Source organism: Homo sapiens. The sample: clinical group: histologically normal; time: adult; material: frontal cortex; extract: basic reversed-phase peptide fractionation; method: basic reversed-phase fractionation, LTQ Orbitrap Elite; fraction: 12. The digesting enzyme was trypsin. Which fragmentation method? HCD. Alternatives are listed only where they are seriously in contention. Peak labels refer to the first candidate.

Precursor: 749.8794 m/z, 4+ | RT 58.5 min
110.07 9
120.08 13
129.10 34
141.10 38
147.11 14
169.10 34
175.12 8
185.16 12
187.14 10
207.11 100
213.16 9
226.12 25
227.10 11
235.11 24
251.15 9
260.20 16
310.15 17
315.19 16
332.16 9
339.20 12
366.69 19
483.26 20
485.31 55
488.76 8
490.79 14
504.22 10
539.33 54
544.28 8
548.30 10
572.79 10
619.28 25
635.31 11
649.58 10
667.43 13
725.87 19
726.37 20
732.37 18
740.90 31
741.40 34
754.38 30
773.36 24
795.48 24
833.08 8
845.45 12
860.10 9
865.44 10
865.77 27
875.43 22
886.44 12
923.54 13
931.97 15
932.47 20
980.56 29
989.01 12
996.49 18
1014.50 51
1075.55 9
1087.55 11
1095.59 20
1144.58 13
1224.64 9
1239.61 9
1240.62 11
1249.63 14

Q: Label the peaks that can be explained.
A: a2+ = 207.11; y5+ = 539.33; y16++ = 754.38; y11+ = 980.56; y27+++ iso1 = 865.77; internal PPEASH = 619.28; y8+ = 795.48; b2+ = 235.11; y19++ = 875.43; y15++ iso1 = 726.37; y20++ iso1 = 932.47; y12+ = 1095.59; y15++ = 725.87; y20++ = 931.97; y11++ = 490.79; y10+ = 923.54; imm F = 120.08; y6+ = 667.43; y26-NH3++ = 1240.62; internal PEASHL = 635.31; y27+++ = 865.44; y12++ = 548.30; y13+ = 1224.64; imm H = 110.07; b3+ = 332.16; y1+ = 175.12

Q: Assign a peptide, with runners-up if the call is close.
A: SFPAPPEASHLLGGQGPEEDGGAGAKPLGPR
Chance of being right: 0.99
Other possibilities: n/a

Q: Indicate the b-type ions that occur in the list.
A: b2 and b3.

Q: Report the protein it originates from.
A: A-type potassium channel modulatory protein DPP6 (DPP6, P42658), residues 17 to 47.